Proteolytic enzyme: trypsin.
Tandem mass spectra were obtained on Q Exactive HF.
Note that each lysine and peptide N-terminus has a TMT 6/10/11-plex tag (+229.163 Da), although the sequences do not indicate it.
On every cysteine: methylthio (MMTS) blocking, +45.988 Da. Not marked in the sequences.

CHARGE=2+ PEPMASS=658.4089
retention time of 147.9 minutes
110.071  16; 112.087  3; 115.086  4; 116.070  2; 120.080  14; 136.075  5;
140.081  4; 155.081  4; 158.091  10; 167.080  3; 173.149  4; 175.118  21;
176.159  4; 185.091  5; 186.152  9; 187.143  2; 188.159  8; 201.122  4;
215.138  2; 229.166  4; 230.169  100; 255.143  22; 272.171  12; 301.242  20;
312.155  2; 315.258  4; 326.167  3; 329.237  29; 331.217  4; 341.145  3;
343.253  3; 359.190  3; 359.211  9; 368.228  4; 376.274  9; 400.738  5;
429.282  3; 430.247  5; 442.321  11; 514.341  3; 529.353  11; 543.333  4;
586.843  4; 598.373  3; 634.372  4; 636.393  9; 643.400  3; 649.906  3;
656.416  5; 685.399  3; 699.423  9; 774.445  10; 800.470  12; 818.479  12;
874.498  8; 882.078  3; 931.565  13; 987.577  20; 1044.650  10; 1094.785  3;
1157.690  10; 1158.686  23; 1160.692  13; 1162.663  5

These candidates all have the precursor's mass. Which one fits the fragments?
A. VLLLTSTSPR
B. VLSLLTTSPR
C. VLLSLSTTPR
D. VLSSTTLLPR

D, i.e. VLSSTTLLPR. Ion types: b and y; matched: 7 for A, 8 for B, 7 for C and 10 for D.

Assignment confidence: confident
Matched peaks: immonium R-NH3 (112.087) | y(1)-NH3 (158.091) | y(1) (175.118) | cleaved tag (230.169) | y(2)-NH3 (255.143) | y(2) (272.171) | a(1) (301.242) | b(1) (329.237) | y(3)-NH3 (368.228) | b(2) (442.321) | b(3) (529.353) | b(4)-H2O (598.373) | b(5)-H2O (699.423) | b(6)-H2O (800.470) | b(6) (818.479) | y(8) (874.498) | b(7) (931.565) | y(9) (987.577) | b(8) (1044.650)